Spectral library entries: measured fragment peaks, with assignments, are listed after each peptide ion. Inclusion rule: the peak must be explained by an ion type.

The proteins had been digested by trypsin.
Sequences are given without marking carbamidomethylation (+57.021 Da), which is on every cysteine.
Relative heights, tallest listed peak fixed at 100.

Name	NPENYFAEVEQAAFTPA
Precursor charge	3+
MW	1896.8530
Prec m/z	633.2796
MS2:
x: 1463.6290; int: 28; ion: b13
x: 1392.6016; int: 78; ion: b12
x: 1321.5491; int: 23; ion: b11
x: 1193.5095; int: 31; ion: b10
x: 1064.4658; int: 20; ion: b9
x: 1047.4491; int: 33; ion: b9-NH3
x: 965.3950; int: 100; ion: b8
x: 948.3790; int: 28; ion: b8-NH3
x: 836.3494; int: 71; ion: b7
x: 819.3233; int: 19; ion: b7-NH3
x: 765.3120; int: 65; ion: b6
x: 618.2467; int: 57; ion: b5
x: 601.2192; int: 33; ion: b5-NH3
x: 488.2398; int: 18; ion: y5-H2O
x: 455.1779; int: 47; ion: b4
x: 357.1715; int: 17; ion: internal-VEQ
x: 341.1378; int: 19; ion: b3
x: 288.1493; int: 28; ion: y3
Reliability: 99%

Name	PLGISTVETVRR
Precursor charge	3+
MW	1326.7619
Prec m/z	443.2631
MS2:
x: 1212.7267; int: 21; ion: y11-H2O
x: 947.5084; int: 17; ion: y8
x: 930.4849; int: 33; ion: y8-NH3
x: 843.4650; int: 41; ion: y7-NH3
x: 759.4371; int: 36; ion: y6
x: 742.4266; int: 21; ion: y6-NH3
x: 660.3767; int: 36; ion: y5
x: 643.3558; int: 41; ion: y5-NH3
x: 615.8604; int: 100; ion: y11^2
x: 559.3087; int: 90; ion: y10^2
x: 550.3135; int: 21; ion: y10-H2O^2
x: 531.3429; int: 16; ion: y4
x: 530.8052; int: 21; ion: y9^2
x: 514.3134; int: 31; ion: y4-NH3
x: 474.2624; int: 31; ion: y8^2
x: 314.1979; int: 26; ion: y2-NH3
x: 268.1681; int: 39; ion: b3
x: 201.1203; int: 36; ion: internal-IS
x: 183.1471; int: 84; ion: a2
x: 175.1214; int: 84; ion: y1
x: 171.1117; int: 32; ion: internal-LG
Reliability: 99%